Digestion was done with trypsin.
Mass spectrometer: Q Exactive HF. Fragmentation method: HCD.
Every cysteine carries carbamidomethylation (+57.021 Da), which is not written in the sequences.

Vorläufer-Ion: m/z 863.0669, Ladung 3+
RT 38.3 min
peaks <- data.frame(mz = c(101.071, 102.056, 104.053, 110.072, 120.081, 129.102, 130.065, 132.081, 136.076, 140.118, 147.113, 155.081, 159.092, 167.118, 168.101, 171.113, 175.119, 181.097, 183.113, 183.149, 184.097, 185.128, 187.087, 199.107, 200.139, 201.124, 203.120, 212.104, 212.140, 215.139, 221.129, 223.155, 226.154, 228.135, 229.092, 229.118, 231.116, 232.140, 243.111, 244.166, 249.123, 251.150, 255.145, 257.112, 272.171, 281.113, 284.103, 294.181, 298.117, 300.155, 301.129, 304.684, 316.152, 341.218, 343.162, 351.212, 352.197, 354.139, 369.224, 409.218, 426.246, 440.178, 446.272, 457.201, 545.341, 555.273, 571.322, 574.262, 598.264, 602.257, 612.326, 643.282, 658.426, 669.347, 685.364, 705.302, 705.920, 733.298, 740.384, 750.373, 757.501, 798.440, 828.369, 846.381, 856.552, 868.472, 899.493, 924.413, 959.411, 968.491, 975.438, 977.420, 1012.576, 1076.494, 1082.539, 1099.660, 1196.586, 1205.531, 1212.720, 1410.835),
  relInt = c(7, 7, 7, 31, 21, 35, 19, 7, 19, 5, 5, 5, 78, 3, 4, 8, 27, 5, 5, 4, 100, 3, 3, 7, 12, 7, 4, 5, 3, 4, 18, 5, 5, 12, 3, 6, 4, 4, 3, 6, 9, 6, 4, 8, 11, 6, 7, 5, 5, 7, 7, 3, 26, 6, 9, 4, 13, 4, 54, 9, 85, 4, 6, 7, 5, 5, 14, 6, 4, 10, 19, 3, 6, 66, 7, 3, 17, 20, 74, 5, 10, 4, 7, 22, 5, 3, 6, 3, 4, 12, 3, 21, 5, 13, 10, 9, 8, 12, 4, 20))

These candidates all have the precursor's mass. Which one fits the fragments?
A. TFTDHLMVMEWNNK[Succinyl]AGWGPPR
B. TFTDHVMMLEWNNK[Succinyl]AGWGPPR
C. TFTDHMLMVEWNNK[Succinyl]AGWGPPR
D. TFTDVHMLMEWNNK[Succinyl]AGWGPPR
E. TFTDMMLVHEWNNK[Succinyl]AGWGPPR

Candidate C. Number of matched b and y ions: 16 for A, 15 for B, 18 for C, 14 for D and 14 for E.

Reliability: 0.99
Ion assignments: 102.06 -> E immonium | 104.05 -> M immonium | 110.07 -> H immonium | 120.08 -> F immonium | 155.08 -> internal GP | 159.09 -> W immonium | 175.12 -> y1+ | 201.12 -> internal VE-CO | 221.13 -> a2+ | 229.09 -> internal NN | 229.12 -> internal VE | 231.12 -> b2-H2O+ | 249.12 -> b2+ | 255.15 -> y2-NH3+ | 272.17 -> y2+ | 300.16 -> internal K[Succinyl]A | 301.13 -> internal WN | 343.16 -> internal NK[Succinyl] | 351.21 -> y3-H2O+ | 352.20 -> y3-NH3+ | 354.14 -> internal TDH | 369.22 -> y3+ | 409.22 -> y4-NH3+ | 426.25 -> y4+ | 457.20 -> internal NNK[Succinyl] | 574.26 -> a5+ | 602.26 -> b5+ | 612.33 -> y5+ | 643.28 -> internal WNNK[Succinyl] | 669.35 -> y6+ | 705.30 -> a6+ | 733.30 -> b6+ | 740.38 -> y7+ | 828.37 -> b7-H2O+ | 846.38 -> b7+ | 924.41 -> b14++ | 959.41 -> b8-H2O+ | 968.49 -> y8+ | 977.42 -> b8+ | 1076.49 -> b9+ | 1082.54 -> y9+ | 1196.59 -> y10+ | 1205.53 -> b10+